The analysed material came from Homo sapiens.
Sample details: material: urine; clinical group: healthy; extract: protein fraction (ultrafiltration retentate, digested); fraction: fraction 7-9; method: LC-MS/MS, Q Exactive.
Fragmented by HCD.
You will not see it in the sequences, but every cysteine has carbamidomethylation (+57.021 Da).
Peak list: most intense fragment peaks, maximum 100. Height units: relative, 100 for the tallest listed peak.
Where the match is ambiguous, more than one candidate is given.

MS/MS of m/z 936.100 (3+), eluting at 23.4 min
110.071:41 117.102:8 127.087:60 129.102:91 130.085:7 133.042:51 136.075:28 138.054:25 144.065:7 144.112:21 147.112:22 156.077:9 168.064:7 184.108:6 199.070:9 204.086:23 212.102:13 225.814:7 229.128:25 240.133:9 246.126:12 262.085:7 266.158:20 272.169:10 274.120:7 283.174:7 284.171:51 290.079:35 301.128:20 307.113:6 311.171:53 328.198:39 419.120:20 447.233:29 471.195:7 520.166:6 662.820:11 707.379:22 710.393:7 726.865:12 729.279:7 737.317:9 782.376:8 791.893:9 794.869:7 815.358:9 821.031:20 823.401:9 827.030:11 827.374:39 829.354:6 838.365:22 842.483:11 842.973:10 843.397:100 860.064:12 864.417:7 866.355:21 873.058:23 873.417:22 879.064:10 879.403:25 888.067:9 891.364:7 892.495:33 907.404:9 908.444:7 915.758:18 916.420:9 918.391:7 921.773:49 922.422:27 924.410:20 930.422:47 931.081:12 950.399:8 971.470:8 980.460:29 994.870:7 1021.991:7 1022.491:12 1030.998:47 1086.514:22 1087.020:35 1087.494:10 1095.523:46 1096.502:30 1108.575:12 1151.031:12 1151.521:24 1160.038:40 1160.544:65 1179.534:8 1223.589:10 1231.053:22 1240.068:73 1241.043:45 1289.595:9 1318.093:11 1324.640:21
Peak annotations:
m/z 147.112: y1 +K
m/z 284.171: y2 +H
m/z 447.233: y3 +Y
m/z 707.379: y5 +FL
m/z 892.495: y7 +GK
m/z 1108.575: y9 +TD
m/z 1223.589: y10 +D
m/z 1324.640: y11 +T
m/z 662.820: y11^2
m/z 726.865: y12^2 +K
m/z 908.444: y15^2 +AYE
m/z 980.460: y17^2 +SG
m/z 1030.998: y18^2 +T
m/z 1095.523: y19^2 +E
m/z 1160.038: y20^2 +E
m/z 1240.068: y21^2 +C
m/z 1289.595: y22^2 +V
m/z 860.064: y22^3
m/z 1318.093: y23^2 +G
m/z 879.064: y23^3
m/z 229.128: b2 +[Carbamyl]-KG
m/z 328.198: b3 +V
m/z 129.102: y1-H2O
m/z 130.085: y1-NH3
m/z 266.158: y2-H2O
m/z 782.376: y13-H2O^2
m/z 864.417: y14-NH3^2
m/z 971.470: y17-H2O^2
m/z 1021.991: y18-H2O^2
m/z 1022.491: y18-NH3^2
m/z 1086.514: y19-H2O^2
m/z 1087.020: y19-NH3^2
m/z 1151.031: y20-H2O^2
m/z 1151.521: y20-NH3^2
m/z 1231.053: y21-H2O^2
m/z 212.102: b2-NH3
m/z 311.171: b3-NH3
m/z 471.195: b4-NH3
m/z 729.279: b6-NH3
m/z 829.354: b7-H2O
m/z 891.364: b16-H2O^2
m/z 144.112: a1
m/z 930.422: precursor-NH3^3
m/z 262.085: internal CE-CO
m/z 290.079: internal CE
m/z 301.128: internal YH
m/z 419.120: internal CEE
m/z 520.166: internal CEET
m/z 110.071: imm. H
m/z 133.042: imm. C(cam)
m/z 136.075: imm. Y
m/z 879.403: y23^3 iso1
m/z 1160.544: y20^2 iso1
Ranked matches:
* [Carbamyl]-KGVCEETSGAYEKTDTDGKFLYHK (moderate)
* K[Carbamyl]GVCEETSGAYEKTDTDGKFLYHK (very weak)
The fragments leave the site open.
From protein: Protein AMBP (AMBP, P02760); Protein positions: 88-111; Taxon: Homo sapiens